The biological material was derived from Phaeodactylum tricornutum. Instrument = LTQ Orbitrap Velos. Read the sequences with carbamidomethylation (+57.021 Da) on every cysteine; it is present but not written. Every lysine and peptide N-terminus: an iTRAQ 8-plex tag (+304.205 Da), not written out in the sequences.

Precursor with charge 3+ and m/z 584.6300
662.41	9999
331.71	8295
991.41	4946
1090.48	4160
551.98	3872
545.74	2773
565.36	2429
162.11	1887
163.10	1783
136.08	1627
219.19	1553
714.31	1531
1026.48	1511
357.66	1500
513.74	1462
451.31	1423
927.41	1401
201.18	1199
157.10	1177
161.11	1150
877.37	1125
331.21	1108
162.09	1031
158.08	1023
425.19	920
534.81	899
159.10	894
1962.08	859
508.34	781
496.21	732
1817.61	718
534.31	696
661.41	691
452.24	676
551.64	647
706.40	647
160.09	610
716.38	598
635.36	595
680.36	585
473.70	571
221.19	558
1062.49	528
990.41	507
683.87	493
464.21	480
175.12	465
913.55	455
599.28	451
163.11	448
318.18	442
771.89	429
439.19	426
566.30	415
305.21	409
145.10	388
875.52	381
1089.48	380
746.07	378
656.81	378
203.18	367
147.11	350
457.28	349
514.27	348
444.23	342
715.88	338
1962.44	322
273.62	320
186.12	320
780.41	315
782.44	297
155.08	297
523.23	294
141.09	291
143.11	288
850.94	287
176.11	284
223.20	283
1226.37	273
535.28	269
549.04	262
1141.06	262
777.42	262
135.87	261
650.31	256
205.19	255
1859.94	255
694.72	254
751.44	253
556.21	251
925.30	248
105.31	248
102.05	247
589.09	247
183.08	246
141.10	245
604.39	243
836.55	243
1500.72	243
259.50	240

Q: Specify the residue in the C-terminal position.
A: Lysine (K).

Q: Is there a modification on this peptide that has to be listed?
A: Yes. To be listed: oxidation on M1 and oxidation on M2.

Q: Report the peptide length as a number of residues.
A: 10 amino acid residues.

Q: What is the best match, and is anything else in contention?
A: M(ox)M(ox)DYNVPGGK (99%)

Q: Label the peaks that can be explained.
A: 662.41 = y_4 | 331.71 = y_4++ | 991.41 = b_5 | 1090.48 = b_6 | 565.36 = y_3 | 136.08 = Y immonium | 714.31 = b_3 | 1026.48 = b_6-CH4SO | 451.31 = y_1 | 927.41 = b_5-CH4SO | 877.37 = b_4 | 508.34 = y_2 | 452.24 = b_1 | 1062.49 = a_6 | 599.28 = b_2 | 305.21 = whole tag | 875.52 = y_6 | 155.08 = int PG | 535.28 = b_2-CH4SO | 650.31 = b_3-CH4SO

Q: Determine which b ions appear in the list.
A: b1, b2, b3, b4, b5 and b6.

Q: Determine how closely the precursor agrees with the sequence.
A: Calc. m/z 584.6354, error -9.2 ppm.

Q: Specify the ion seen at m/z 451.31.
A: Identity of m/z 451.31: y_1 - the last residue (K), charge 1+.

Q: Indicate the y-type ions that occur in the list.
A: y1, y2, y3, y4 and y6.